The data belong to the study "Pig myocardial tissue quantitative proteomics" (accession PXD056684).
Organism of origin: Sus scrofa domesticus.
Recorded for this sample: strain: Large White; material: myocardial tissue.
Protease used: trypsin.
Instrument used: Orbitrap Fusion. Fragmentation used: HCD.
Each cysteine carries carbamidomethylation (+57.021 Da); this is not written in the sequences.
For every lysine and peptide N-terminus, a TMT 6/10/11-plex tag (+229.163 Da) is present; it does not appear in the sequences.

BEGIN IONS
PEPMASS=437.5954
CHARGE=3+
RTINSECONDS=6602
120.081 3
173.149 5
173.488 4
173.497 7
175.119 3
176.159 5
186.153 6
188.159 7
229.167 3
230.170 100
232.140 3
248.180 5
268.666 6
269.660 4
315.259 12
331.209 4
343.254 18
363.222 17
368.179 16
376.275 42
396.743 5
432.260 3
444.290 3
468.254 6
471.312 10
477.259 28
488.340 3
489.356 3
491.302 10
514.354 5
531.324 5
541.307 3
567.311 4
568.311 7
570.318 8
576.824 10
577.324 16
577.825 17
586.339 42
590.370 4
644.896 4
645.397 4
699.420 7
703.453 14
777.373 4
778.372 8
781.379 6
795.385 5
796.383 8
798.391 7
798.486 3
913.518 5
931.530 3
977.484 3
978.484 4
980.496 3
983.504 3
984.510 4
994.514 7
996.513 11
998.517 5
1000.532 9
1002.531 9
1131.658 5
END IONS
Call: LQDLVDK with a sodium ion in place of a proton (+21.982 Da) (unlocalised) (confidence 0.90)
Peak assignments: 230.170 = intact tag; 315.259 = a1; 343.254 = b1; 376.275 = y1; 471.312 = b2; 491.302 = y2; 590.370 = y3; 703.453 = y4